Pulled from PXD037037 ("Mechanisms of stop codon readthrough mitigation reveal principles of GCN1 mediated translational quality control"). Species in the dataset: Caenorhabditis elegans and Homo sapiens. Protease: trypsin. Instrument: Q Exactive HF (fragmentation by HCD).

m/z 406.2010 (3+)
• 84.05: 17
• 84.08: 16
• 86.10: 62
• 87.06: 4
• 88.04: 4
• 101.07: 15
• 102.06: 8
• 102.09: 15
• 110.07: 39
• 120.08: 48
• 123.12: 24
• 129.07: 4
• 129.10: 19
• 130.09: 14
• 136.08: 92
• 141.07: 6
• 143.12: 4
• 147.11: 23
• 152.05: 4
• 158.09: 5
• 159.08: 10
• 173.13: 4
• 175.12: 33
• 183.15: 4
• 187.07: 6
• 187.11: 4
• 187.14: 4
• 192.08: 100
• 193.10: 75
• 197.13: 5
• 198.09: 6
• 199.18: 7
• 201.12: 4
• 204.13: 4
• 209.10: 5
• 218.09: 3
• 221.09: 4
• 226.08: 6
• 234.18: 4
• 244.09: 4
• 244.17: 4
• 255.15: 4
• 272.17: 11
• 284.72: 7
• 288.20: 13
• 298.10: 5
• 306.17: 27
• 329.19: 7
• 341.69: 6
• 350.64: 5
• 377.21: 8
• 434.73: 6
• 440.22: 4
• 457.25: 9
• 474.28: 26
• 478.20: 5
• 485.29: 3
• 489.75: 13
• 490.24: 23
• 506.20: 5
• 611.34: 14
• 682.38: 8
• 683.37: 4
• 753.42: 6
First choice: GYQDAAHWLR (confident)
Elemental formula: C55H77N17O15
Theoretical neutral mass: 1215.5785 Da
Precursor error: +2.2 ppm
Share of listed intensity explained: 57%
Cleavages seen: 8 of 9
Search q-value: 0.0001
Taxon: Caenorhabditis elegans
Neutral mass: 1215.581 Da
Order not fixed by the main ion series: G1-Y2
Assigned peaks:
84.05,Imm-Q-NH3
86.10,Imm-L/I
88.04,Imm-D
101.07,Imm-Q
110.07,Imm-H
136.08,Imm-Y
158.09,y1-NH3
159.08,internal DA-CO
175.12,y1
187.07,internal DA
193.10,a2
209.10,internal AH
221.09,b2
244.09,internal QD
288.20,y2
306.17,y4++
341.69,y5++
377.21,y6++
434.73,y7++
457.25,y3-NH3
474.28,y3
489.75,y8-H2O++
490.24,y8-NH3++
611.34,y4
682.38,y5
753.42,y6